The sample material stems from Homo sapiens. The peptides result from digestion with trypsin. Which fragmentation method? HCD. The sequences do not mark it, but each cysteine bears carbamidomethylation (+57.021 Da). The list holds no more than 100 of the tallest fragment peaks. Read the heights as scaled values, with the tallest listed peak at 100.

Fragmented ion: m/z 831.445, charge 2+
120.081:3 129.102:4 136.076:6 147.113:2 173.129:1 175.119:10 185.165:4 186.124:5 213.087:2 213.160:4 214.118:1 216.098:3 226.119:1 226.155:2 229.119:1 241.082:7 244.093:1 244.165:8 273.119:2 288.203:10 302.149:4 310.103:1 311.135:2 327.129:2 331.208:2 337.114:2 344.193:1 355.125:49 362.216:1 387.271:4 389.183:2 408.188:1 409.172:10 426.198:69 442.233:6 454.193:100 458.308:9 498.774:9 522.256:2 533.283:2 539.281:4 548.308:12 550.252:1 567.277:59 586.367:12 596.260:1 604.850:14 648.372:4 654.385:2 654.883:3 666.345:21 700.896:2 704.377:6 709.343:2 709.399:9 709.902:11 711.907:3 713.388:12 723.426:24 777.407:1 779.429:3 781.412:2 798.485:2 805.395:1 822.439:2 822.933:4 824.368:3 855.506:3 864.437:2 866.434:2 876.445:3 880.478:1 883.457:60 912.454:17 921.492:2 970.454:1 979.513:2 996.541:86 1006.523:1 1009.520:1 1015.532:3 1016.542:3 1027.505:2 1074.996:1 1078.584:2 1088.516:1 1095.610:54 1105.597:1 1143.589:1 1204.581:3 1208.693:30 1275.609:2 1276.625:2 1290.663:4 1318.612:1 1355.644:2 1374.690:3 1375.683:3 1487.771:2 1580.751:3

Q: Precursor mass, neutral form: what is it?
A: 1660.875 Da [(m/z − 1.00728) × 2].

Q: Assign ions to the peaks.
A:
- b4, 454.193
- y8, 996.541
- a4, 426.198
- y7, 883.457
- b5, 567.277
- y9, 1095.610
- b3, 355.125
- y10, 1208.693
- y6, 723.426
- b6, 666.345
- y10²⁺, 604.850
- y9²⁺, 548.308
- y5, 586.367
- y1, 175.119
- y2, 288.203
- y4, 458.308
- y8²⁺, 498.774
- b2, 241.082
- y7²⁺, 442.233
- internal NV-CO, 186.124
- y3, 387.271
- parent-NH3²⁺, 822.933
- internal VL, 213.160
- a5, 539.281
- internal VL-CO, 185.165
- b10, 1204.581
- b12 M+1, 1375.683
- b12, 1374.690
- y11²⁺ M+1, 654.883
- internal EN-CO, 216.098
- b7, 779.429
- y11²⁺, 654.385
- parent-H2O²⁺, 822.439
- a3, 327.129
- y7-NH3, 866.434
- b11, 1275.609
- a2, 213.087
- y8-NH3, 979.513
- y9-NH3, 1078.584
- b13, 1487.771
- b3-H2O, 337.114
- internal NV, 214.118
- b5-NH3, 550.252
- internal EN, 244.093

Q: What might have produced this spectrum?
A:
1. (pyro)-QENVLVICHQAVLR: almost certain

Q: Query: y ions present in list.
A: y1, y2, y3, y4, y5, y6, y7, y8, y9, y10 and y11.